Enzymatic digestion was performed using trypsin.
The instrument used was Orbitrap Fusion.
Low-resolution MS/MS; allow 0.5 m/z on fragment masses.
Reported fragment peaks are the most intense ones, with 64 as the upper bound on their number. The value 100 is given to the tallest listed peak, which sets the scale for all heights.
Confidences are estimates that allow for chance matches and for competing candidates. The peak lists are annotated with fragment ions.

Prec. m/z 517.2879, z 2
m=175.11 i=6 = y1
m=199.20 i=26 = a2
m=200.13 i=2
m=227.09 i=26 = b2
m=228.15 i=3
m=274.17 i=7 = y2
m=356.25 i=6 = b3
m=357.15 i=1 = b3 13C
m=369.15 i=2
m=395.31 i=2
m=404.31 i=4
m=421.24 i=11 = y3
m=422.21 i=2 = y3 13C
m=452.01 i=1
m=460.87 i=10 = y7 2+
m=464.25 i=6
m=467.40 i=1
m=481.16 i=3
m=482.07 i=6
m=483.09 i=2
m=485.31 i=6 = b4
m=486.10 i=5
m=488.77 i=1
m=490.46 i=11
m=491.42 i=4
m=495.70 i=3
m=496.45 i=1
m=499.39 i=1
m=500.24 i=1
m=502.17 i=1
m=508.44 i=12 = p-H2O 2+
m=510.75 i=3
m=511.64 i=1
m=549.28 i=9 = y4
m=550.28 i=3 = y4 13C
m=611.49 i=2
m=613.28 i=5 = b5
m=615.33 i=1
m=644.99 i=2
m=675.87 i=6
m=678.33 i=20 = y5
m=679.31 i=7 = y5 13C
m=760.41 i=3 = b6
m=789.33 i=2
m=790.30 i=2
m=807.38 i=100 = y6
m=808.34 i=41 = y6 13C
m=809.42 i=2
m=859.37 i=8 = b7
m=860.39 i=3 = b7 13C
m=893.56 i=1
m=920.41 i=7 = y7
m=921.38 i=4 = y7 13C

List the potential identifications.
ILEEQFVR
Reliability: high, 99%

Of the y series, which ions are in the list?
y1, y2, y3, y4, y5, y6 and y7.

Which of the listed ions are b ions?
b2, b3, b4, b5, b6 and b7.